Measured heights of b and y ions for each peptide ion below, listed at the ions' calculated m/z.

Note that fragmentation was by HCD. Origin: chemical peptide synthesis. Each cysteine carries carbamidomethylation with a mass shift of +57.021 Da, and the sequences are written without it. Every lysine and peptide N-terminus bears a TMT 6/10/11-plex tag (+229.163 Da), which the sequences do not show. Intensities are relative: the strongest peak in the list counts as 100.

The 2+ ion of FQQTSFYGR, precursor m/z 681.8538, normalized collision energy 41
175.12 100 y1
232.14 20 y2
377.24 51 b1
395.20 20 y3
505.30 74 b2
542.27 26 y4
629.30 19 y5
633.36 32 b3
734.40 37 b4
821.44 60 b5
968.50 23 b6
986.47 23 y8

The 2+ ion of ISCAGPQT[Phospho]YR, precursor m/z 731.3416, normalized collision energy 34
175.12 60 y1
338.18 100 y2
343.25 50 b1
430.29 15 b2
590.32 23 b3
661.35 39 b4
718.38 64 b5
815.43 5 b6
943.49 22 b7

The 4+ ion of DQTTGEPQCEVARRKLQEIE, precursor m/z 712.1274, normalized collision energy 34
148.06 6 y1
345.20 38 b1
473.26 31 b2
490.97 6 y10(3+)
574.30 25 b3
662.36 100 y14(3+)
675.35 25 b4
732.37 50 b5
735.95 6 y10(2+)
834.44 19 y19(3+)
861.42 69 b6
880.49 12 y12(2+)
944.52 12 y13(2+)
993.04 38 y14(2+)
1086.08 6 y16(2+)
1136.60 6 y17(2+)